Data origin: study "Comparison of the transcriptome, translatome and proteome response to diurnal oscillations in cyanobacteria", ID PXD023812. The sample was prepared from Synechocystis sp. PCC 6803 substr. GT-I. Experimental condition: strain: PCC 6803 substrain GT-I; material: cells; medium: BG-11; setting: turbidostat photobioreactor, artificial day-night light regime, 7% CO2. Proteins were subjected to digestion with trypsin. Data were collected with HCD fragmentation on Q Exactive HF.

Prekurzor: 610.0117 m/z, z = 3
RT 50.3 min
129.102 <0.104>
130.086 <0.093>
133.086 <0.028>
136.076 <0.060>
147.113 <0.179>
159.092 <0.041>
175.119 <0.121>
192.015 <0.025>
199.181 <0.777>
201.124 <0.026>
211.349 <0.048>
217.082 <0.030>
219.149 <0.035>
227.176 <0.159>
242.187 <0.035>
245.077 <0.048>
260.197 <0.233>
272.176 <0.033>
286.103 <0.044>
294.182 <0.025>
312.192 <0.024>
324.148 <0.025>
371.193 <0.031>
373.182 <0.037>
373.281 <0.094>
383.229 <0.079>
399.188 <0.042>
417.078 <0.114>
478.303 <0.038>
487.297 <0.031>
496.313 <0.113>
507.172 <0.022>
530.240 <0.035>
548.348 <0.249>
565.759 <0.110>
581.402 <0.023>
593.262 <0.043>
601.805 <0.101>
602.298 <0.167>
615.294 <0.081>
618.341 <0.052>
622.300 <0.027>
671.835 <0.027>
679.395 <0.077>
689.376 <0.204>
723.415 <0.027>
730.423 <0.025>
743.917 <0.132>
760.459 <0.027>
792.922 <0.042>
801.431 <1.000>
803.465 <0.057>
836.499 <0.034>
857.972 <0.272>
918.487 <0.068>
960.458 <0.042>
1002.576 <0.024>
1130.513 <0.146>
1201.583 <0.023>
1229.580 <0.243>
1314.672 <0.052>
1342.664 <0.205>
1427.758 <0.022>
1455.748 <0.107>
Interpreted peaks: y1-H2O = 129.102, y1-NH3 = 130.086, y1 = 147.113, a2 = 199.181, internal-N[+0.9840]E-CO = 217.082, b2 = 227.176, y2-H2O = 242.187, internal-N[+0.9840]E = 245.077, y2 = 260.197, y3 = 373.281, internal-N[+0.9840]EFD = 507.172, y10++ = 548.348, y12++ = 679.395, y13++ = 743.917, y14-NH3++ = 792.922, y14++ = 801.431, y15++ = 857.972, a13 = 1427.758, b13 = 1455.748
Peptide matches: {"IIN[+0.9840]EFDVREPAAVILK": "very strong"}
Elemental formula: C84H138N20O25
Theoretical neutral mass: 1827.0142 Da
Precursor error: -0.5 ppm
Cleavages seen: 8 of 15
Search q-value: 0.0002
Protein's organism: Synechocystis sp.
Measured neutral mass: 1827.013 Da
Order taken from the database: F5-D6, V7-V13